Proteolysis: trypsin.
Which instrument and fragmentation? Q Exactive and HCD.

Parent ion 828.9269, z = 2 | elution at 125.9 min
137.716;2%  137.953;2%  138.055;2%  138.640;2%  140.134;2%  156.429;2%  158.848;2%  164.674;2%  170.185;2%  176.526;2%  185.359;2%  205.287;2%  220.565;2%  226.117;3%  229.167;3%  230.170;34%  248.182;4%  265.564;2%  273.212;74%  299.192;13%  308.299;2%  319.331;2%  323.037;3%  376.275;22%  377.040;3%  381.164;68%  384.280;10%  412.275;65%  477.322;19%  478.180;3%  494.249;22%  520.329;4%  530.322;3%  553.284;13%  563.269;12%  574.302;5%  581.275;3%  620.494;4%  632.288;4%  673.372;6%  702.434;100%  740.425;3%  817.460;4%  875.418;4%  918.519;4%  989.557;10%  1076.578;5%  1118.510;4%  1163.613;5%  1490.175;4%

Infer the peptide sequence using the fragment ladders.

The neutral mass calculated from the precursor m/z 828.9269 and charge 2+ is 1655.839 Da.

Starting from water plus a proton (19.018), the y series reads from the C-terminus:
y1 376.275: +357.257 = K(+229.16)
y2 477.322: +101.047 = T
y4 702.434: +225.112 = perhaps P + Q (order unknown)
y5 817.460: +115.026 = D
y6 918.519: +101.059 = T
y7 989.557: +71.038 = A
y8 1076.578: +87.021 = S
y9 1163.613: +87.035 = S
Intact peptide (MH+) less the final y ion: 493.23 = a stretch that the mass alone does not identify

b ions: N-terminus first, starting mass one proton (1.007):
b1 381.164: +380.157 = C(+47.98) with the terminal +229.16
b2 494.249: +113.085 = L/I
b3 581.275: +87.026 = S

What the steps support is [+229.1629]-C[+47.9847]LSSATD(225.112 Da)TK[+229.1629]; they leave the rest open. Any L could be I.

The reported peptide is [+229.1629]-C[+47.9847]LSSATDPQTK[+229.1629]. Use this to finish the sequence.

225.112 Da is PQ, whose residues add up to 225.111.
Whole peptide: calculated 1655.844 Da, measured 1655.839.

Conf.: fairly confident, 90%
Fragment annotation:
| m/z | ion |
|---|---|
| 226.117 | int. PQ |
| 230.170 | intact tag |
| 376.275 | y1 |
| 381.164 | b1 |
| 477.322 | y2 |
| 494.249 | b2 |
| 553.284 | a3 |
| 563.269 | b3-18 |
| 581.275 | b3 |
| 702.434 | y4 |
| 817.460 | y5 |
| 918.519 | y6 |
| 989.557 | y7 |
| 1076.578 | y8 |
| 1163.613 | y9 |